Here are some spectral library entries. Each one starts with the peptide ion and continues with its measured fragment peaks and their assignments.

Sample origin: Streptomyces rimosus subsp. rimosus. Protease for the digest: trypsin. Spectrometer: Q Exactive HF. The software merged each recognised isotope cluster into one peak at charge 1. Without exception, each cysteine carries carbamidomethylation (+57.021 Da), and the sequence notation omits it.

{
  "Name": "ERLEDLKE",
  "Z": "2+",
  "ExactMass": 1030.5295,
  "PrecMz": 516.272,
  "data": [[72.082, 68], [74.061, 23], [84.045, 29, "immonium E-H2O"], [84.082, 140, "immonium K-NH3"], [86.097, 167, "immonium L/I"], [101.072, 24], [102.056, 42, "a1"], [110.072, 70], [112.088, 28, "immonium R-NH3"], [115.087, 15], [120.081, 24], [129.103, 512], [130.050, 10, "y1-H2O"], [130.087, 15], [136.076, 18], [141.103, 11], [147.113, 41], [148.061, 35, "y1"], [157.109, 10], [158.093, 28], [171.114, 11], [175.120, 183], [199.987, 12], [200.139, 24], [201.124, 21], [204.134, 14], [216.099, 11], [216.135, 15], [228.136, 11], [229.118, 56], [242.152, 11], [242.187, 26], [260.199, 11], [269.126, 15, "b2-NH3"], [271.176, 65], [274.188, 17], [276.156, 58, "y2"], [286.152, 21, "b2"], [288.204, 53], [313.071, 16], [389.241, 24, "y3"], [401.288, 80], [499.293, 38], [528.278, 21, "b4"], [571.324, 15], [625.297, 18, "b5-H2O"], [627.350, 15], [643.307, 365, "b5"], [703.367, 14], [716.401, 18], [728.397, 19, "a6"], [738.388, 11], [756.390, 122, "b6"], [773.414, 10], [785.386, 15], [884.492, 11, "b7"], [902.506, 17], [907.406, 10], [925.412, 23], [1013.526, 64], [1030.630, 1000]]
}
Match probability: 0.99